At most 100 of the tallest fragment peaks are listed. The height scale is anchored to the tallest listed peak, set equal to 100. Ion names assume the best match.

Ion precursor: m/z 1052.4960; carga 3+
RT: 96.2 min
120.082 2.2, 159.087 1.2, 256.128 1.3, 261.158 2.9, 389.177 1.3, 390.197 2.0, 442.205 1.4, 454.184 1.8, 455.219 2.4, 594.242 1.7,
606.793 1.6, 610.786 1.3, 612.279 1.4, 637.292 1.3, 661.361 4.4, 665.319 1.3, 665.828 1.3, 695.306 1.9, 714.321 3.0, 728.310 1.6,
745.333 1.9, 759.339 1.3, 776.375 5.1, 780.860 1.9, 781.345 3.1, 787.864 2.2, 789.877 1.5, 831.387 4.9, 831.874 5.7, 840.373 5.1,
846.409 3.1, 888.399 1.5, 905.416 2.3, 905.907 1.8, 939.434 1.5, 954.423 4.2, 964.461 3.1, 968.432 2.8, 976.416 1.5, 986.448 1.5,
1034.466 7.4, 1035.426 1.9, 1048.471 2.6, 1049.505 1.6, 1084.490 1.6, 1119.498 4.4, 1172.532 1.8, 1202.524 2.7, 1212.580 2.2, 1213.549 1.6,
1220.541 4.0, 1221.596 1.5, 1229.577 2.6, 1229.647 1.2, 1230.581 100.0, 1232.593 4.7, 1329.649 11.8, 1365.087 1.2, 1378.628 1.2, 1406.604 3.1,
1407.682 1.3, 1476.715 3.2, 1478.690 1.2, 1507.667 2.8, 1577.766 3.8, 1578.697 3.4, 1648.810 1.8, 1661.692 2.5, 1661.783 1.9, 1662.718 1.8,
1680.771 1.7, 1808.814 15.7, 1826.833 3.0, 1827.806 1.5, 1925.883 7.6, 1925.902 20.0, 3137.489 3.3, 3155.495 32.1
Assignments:
y2	261.158
y3	390.197
y6	661.361
y7	776.375
y8	905.416
y9	1034.466
y11	1230.581
y12	1329.649
y12^2	665.319
y13	1476.715
y14	1577.766
y15	1648.810
b4	389.177
b11	1048.471
b12	1119.498
b13	1220.541
b14	1406.604
b15	1507.667
b16	1578.697
b18	1826.833
b19	1925.883
y7-17	759.339
y8-17	888.399
y11-18	1212.580
y11-17	1213.549
y11-18^2	606.793
y14-17^2	780.860
b13-18	1202.524
b18-18	1808.814
a14	1378.628
F immonium	120.082
Possible identities:
#1 YAPGPSDGTTTATWTATFVPVEEN(+0.98)GTLENK [98%]
Modified residues: deamidation on N24
Error: +1.4 ppm
Bond coverage: 16 of 29
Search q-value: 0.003
Order not fixed by the main ion series: Y1-G4, P5-T11, P20-V21, G25-L27, N29-K30

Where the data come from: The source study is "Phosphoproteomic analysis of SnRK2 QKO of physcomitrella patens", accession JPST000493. Sample conditions: organism: Physcomitrella patens. Proteins were digested with trypsin. Instrument used: TripleTOF 5600.